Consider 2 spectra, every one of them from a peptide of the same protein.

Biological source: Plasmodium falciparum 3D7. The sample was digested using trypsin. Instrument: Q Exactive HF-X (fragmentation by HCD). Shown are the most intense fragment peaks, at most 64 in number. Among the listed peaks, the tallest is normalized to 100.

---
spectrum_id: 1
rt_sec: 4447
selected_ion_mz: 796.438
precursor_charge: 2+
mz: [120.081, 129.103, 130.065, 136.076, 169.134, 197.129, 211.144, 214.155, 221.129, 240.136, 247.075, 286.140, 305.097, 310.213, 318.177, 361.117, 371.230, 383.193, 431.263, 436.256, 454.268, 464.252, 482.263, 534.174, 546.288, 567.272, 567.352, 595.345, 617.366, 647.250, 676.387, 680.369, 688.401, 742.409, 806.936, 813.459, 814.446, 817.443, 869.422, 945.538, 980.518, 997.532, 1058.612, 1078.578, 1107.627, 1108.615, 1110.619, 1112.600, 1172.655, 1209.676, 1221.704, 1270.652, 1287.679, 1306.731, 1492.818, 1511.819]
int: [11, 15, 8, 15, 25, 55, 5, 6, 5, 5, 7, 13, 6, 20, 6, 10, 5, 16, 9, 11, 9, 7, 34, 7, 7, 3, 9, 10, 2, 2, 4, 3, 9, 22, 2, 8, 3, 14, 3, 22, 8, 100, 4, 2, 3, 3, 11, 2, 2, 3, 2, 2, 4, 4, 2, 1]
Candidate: GDLPVIPSAPVDLNGK
Probability: 99%
Alternatives: nothing close
Ion assignments: 129.103 is y1-H2O | 169.134 is int. PV-CO | 197.129 is int. PV | 211.144 is int. LP | 286.140 is b3 | 310.213 is int. LPV | 318.177 is y3 | 383.193 is b4 | 431.263 is y4 | 454.268 is a5 | 464.252 is b5-H2O | 482.263 is b5 | 546.288 is y5 | 567.352 is a6 | 595.345 is b6 | 742.409 is y7 | 813.459 is y8 | 980.518 is y10-NH3 | 997.532 is y10 | 1110.619 is y11 | 1209.676 is y12 | 1306.731 is y13

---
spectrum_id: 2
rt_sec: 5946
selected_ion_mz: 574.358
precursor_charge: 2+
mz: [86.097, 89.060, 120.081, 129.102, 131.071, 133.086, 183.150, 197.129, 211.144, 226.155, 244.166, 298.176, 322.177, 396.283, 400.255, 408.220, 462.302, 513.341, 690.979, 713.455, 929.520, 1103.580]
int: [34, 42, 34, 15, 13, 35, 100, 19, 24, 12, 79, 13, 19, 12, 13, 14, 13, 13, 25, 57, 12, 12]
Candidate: (-17.03)-QIPISIIGVPK
Probability: 99%
Alternatives: nothing close
Ion assignments: 86.097 is Imm-L/I | 129.102 is y1-H2O | 183.150 is int. IP-CO | 197.129 is a2 | 211.144 is int. IP | 226.155 is y2-H2O | 244.166 is y2 | 298.176 is int. PIS | 322.177 is b3 | 400.255 is y4 | 462.302 is y9^2 | 513.341 is y5 | 713.455 is y7

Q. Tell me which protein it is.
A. Probable ATP-dependent 6-phosphofructokinase (PF3D7_0915400, Q8I2Z8).

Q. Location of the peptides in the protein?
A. QIPISIIGVPK (300-310), GDLPVIPSAPVDLNGK (1287-1302).

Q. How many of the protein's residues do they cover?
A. Coverage = 27/1418 residues = 2%.